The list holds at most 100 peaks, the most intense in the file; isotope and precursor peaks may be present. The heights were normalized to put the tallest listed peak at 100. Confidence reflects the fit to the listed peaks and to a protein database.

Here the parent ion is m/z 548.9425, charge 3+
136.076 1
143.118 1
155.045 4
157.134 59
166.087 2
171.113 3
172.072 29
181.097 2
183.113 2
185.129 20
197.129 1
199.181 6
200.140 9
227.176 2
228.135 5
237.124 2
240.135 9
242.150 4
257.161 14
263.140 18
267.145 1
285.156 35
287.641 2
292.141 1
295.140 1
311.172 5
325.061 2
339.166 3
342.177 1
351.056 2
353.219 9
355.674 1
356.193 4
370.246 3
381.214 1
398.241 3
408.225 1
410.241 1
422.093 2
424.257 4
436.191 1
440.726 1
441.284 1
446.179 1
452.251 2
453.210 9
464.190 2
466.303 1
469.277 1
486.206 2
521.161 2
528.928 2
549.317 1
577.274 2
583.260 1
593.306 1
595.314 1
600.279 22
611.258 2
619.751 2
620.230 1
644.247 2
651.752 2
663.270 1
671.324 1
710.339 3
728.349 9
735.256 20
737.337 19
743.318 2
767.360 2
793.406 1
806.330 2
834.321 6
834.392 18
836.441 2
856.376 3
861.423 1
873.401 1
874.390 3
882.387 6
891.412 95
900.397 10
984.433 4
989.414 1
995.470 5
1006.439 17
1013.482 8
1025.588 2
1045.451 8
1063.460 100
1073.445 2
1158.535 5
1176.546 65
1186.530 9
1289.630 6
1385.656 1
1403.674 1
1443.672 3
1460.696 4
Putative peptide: ALGNIIGDGPHFRDY (prob. 99%)
Formula: C74H109N21O22
Mass error: +0.0 ppm
Intensity explained: 73%
Bond coverage: 11 of 14
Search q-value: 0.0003
Order not fixed by the main ion series: A1-L2, R13-Y15
Peak labels:
Imm-Y: 136.076
internal LG-CO: 143.118
a(2): 157.134
internal LG: 171.113
internal GN: 172.072
b(2): 185.129
internal II-CO: 199.181
internal NI-CO: 200.140
internal II: 227.176
internal NI: 228.135
b(3): 242.150
internal LGN: 285.156
internal GPH: 292.141
b(4)-NH3: 339.166
b(4): 356.193
internal LGNI: 398.241
a(5): 441.284
b(5)-NH3: 452.251
y(3): 453.210
b(5): 469.277
y(4): 600.279
y(5): 737.337
y(6): 834.392
y(7)-H2O: 873.401
y(7)-NH3: 874.390
y(7): 891.412
y(8)-NH3: 989.414
y(8): 1006.439
y(9)-H2O: 1045.451
y(9): 1063.460
y(10)-H2O: 1158.535
y(10): 1176.546
y(11): 1289.630
y(12)-H2O: 1385.656
y(12): 1403.674
y(13)-NH3: 1443.672
y(13): 1460.696

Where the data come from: Sample organism: Caenorhabditis elegans. The sample: strain: syp-4::ha(ie29); gfp::cosa-1(meIs8); genotype: HA-tagged SYP-4, GFP-tagged COSA-1; material: meiotic nuclei from germline; time: young adult (48 hours after L1); medium: peptone-enriched nematode growth medium with E. coli OP50; treatment: bait: anti-HA antibody (SYP-4::HA); extract: anti-HA immunoprecipitation, in-gel digestion. The digesting enzyme was chymotrypsin.